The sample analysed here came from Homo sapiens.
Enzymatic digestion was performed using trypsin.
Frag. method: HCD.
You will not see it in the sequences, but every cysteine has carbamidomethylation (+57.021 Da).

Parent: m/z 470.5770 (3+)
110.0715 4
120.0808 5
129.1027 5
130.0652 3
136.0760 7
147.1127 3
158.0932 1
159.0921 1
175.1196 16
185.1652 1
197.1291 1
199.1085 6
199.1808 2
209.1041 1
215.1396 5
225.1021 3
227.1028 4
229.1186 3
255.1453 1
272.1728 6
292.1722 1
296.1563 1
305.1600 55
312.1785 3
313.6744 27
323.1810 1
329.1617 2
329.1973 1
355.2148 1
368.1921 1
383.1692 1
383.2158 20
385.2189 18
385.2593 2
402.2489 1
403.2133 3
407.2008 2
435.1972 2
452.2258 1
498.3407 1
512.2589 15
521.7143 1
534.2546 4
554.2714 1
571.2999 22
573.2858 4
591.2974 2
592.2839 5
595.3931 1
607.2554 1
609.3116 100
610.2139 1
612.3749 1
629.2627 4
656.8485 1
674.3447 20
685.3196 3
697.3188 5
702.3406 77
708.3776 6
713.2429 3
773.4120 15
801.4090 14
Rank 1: RIDWMVPEAHR - 0.99
Elemental formula: C62H96N20O16S
Calculated mass: 1408.7034 Da
Protein match: Semaphorin-4F (SEMA4F, O95754)
Position in protein: 99-109
Organism: Homo sapiens
Neutral mass: 1408.709 Da
Ion assignments: 175.1196 [y1], 312.1785 [y2], 383.2158 [y3], 512.2589 [y4], 609.3116 [y5], 305.1600 [y5²⁺], 708.3776 [y6], 385.2189 [b3], 571.2999 [b4], 702.3406 [b5], 801.4090 [b6], 158.0932 [y1-NH3], 591.2974 [y5-H2O], 592.2839 [y5-NH3], 296.1563 [y5-H2O²⁺], 368.1921 [b3-NH3], 554.2714 [b4-NH3], 685.3196 [b5-NH3], 674.3447 [a5], 773.4120 [a6], 197.1291 [int VP], 199.1085 [int PE-CO], 209.1041 [int AH], 227.1028 [int PE], 229.1186 [int ID], 435.1972 [int PEAH], 110.0715 [imm. H], 159.0921 [imm. W]